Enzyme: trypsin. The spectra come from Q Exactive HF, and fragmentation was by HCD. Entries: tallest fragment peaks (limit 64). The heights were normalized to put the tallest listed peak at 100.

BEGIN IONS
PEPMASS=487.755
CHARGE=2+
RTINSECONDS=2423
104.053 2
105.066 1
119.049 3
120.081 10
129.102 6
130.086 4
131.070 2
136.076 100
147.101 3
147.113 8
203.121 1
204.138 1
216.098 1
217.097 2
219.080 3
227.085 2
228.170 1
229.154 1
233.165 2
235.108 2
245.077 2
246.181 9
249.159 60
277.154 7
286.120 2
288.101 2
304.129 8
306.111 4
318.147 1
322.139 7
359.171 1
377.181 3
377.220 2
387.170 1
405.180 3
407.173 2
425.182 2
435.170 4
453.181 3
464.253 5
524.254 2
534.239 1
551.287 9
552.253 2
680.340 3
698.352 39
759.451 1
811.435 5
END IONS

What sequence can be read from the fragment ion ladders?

The precursor m/z of 487.755 at charge 2+ translates to a neutral mass of 973.495 Da.

y series from the C-terminal end, starting value H2O + H+ (19.018):
y1 147.113: +128.095 = K
y2 246.181: +99.068 = V
y3 377.220: +131.039 = M
y4 464.253: +87.033 = S
y5 551.287: +87.034 = S
y6 698.352: +147.065 = F
y7 811.435: +113.083 = L/I
MH+ minus the last y ion: 163.07 = Y

The spectrum matches YIFSSMVK, whose calculated mass is 973.494 Da. The masses do not tell L from I, so that choice is not read from the ladders.

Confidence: 99%
Assigned peaks: imm(Y) at 136.076, a2 at 249.159, y6 at 698.352, imm(F) at 120.081, y2 at 246.181, y5 at 551.287, internal FSS-H2O at 304.129, y1 at 147.113, b2 at 277.154, internal FSS at 322.139, y1-H2O at 129.102, y7 at 811.435, y4 at 464.253, internal SSM at 306.111, y1-NH3 at 130.086, internal SM at 219.080, internal FSSM at 453.181, internal SSMV at 405.180, y6-H2O at 680.340, imm(M) at 104.053, y3 at 377.220, internal SSM-H2O at 288.101, internal FS at 235.108, internal FS-H2O at 217.097, y2-H2O at 228.170, y2-NH3 at 229.154, internal SMV at 318.147